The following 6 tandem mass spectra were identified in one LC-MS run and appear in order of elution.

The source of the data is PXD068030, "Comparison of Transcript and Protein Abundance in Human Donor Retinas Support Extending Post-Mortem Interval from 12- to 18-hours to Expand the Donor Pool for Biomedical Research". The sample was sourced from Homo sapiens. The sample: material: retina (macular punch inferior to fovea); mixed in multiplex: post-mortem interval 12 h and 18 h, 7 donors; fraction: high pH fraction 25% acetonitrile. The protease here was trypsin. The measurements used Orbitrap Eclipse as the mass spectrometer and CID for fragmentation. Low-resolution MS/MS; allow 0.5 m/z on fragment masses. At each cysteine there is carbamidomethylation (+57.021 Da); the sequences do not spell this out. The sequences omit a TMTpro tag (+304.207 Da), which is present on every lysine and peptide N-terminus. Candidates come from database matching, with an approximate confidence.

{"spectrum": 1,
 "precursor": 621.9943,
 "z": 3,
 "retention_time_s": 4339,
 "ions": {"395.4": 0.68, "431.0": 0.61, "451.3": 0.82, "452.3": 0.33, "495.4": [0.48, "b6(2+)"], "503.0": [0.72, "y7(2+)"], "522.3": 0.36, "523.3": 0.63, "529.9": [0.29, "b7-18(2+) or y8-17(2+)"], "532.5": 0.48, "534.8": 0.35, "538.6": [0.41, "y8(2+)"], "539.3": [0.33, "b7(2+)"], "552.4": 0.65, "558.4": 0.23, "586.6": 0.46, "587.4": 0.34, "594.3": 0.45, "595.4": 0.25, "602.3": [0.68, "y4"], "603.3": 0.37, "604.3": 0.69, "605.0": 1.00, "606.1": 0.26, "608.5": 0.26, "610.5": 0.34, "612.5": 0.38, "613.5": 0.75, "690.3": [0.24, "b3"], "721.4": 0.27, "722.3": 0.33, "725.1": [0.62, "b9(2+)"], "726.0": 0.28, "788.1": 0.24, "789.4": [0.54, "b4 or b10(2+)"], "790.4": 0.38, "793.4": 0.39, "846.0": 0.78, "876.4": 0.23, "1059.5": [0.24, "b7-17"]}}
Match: QQEVAESWWQLR (90%)
Formula: C78[13C]7H127N21[15N]2O24 | Calculated monoisotopic mass: 1862.9600 Da | Intensity explained: 25% | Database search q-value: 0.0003 | Source protein: Spectrin beta chain, non-erythrocytic 5 (SPTBN5, Q9NRC6) | Precursor neutral mass: 1862.961 Da

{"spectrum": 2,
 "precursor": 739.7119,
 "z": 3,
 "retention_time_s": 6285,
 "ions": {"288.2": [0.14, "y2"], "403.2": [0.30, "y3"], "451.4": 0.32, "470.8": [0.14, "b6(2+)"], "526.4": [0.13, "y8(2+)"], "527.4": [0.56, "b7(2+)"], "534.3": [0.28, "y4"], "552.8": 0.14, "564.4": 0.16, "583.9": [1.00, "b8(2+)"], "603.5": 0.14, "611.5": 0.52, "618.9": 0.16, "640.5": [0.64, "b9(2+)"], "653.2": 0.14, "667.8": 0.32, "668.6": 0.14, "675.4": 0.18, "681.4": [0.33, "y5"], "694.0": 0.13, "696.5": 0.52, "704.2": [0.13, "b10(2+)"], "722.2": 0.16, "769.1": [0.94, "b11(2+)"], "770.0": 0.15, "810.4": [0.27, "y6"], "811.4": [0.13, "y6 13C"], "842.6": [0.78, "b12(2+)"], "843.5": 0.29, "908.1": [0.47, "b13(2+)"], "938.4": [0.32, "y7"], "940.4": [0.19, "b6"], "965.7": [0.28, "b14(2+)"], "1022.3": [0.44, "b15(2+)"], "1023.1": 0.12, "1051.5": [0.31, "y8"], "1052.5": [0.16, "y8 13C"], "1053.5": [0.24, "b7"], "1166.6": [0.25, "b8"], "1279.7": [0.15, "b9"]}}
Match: M[+15.9949]QSSADLIIQEFMDLR (99%)
Formula: C89[13C]7H158N22[15N]2O31S2 | Calculated monoisotopic mass: 2216.1142 Da | Intensity explained: 71% | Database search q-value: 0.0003 | Source protein: Dystonin (DST, Q03001) | Precursor neutral mass: 2216.114 Da

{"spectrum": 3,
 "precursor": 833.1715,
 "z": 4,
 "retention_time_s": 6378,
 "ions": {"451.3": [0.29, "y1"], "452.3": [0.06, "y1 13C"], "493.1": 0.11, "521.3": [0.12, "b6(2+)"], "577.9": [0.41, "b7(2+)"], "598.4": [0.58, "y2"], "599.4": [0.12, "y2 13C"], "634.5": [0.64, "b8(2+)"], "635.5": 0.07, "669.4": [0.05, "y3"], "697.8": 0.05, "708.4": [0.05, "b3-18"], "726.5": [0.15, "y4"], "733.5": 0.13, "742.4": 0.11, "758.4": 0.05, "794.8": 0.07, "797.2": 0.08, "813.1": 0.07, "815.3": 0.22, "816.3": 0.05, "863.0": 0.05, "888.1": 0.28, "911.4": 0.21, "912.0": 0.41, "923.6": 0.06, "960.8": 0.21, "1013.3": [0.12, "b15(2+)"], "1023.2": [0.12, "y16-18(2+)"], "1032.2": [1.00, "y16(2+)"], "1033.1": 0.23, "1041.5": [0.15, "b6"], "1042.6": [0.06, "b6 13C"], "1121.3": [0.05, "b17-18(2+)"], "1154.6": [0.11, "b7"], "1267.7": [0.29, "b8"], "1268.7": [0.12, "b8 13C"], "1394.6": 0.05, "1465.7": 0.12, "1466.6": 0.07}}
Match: EEYSLDLIPFDGDLLSM[+15.9949]ESEGAFK (90%)
Formula: C137[13C]14H231N27[15N]4O50S | Calculated monoisotopic mass: 3328.6558 Da | Intensity explained: 62% | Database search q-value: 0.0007 | Source protein: Vacuolar protein sorting-associated protein 33A (VPS33A, Q96AX1) | Precursor neutral mass: 3328.657 Da

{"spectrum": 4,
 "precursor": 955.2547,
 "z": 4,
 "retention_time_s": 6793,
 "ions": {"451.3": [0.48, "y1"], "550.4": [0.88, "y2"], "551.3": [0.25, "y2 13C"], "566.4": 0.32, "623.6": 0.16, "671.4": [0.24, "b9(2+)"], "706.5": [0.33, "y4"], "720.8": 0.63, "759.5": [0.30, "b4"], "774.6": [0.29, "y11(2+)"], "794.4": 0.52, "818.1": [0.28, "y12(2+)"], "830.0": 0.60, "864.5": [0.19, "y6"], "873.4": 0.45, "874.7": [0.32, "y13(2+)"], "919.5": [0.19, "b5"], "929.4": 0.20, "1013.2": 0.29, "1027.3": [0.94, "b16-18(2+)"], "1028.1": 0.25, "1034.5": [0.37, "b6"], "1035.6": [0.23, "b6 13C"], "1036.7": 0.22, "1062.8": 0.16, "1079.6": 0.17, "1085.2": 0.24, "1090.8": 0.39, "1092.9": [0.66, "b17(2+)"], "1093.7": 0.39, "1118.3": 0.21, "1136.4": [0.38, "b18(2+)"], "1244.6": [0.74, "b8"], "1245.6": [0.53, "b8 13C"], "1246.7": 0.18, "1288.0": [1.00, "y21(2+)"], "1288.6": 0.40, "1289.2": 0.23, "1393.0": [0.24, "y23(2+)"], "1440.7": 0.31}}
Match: DILLCDPIPLDTEVTALSEDEYFSAGVVK (90%)
Formula: C159[13C]14H275N33[15N]4O56S | Calculated monoisotopic mass: 3816.9880 Da | Intensity explained: 58% | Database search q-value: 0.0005 | Source protein: TP53-binding protein 1 (TP53BP1, Q12888) | Precursor neutral mass: 3816.990 Da

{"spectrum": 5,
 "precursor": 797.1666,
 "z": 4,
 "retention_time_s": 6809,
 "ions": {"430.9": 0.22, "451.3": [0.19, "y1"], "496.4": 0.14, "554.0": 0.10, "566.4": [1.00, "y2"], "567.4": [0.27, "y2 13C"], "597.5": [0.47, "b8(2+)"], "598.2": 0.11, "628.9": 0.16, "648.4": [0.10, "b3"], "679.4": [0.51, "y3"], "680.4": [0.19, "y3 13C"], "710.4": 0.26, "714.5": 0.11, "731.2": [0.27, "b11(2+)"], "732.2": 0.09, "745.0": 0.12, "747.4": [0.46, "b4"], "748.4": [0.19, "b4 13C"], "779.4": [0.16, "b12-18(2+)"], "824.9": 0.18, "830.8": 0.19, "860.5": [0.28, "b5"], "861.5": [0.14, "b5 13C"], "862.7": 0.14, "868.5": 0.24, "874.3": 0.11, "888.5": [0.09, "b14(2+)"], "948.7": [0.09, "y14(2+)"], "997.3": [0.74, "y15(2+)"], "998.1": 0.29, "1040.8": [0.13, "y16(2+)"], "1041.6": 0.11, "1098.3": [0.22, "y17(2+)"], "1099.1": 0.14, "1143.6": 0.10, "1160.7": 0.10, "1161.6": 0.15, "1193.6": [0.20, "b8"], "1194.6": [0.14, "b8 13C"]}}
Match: DDLVLMDSPGIDVTTELDSWIDK (90%)
Formula: C128[13C]14H227N27[15N]4O48S | Calculated monoisotopic mass: 3184.6347 Da | Intensity explained: 66% | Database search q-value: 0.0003 | Source protein: Mitofusin-2 (MFN2, O95140) | Precursor neutral mass: 3184.637 Da

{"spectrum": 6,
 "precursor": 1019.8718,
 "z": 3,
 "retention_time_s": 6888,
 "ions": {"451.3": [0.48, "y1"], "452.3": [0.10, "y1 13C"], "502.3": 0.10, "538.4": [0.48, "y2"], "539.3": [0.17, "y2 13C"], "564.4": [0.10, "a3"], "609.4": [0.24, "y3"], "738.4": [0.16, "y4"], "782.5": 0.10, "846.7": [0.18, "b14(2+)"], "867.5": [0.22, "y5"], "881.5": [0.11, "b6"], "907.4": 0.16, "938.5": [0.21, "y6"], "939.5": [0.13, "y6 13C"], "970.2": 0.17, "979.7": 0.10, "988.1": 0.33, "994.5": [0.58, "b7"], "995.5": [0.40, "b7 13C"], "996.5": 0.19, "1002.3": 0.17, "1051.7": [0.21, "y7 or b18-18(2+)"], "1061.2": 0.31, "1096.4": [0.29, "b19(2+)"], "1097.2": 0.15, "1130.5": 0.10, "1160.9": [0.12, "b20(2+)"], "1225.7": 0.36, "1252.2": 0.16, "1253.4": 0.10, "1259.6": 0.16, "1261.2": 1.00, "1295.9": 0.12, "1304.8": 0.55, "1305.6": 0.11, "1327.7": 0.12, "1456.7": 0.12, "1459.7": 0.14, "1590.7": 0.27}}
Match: LSSSDSIGPDVTDILSDIAEEASK (90%)
Formula: C118[13C]14H219N27[15N]4O50 | Calculated monoisotopic mass: 3056.5898 Da | Intensity explained: 45% | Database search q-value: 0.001 | Source protein: Mediator of RNA polymerase II transcription subunit 1 (MED1, Q15648) | Precursor neutral mass: 3056.594 Da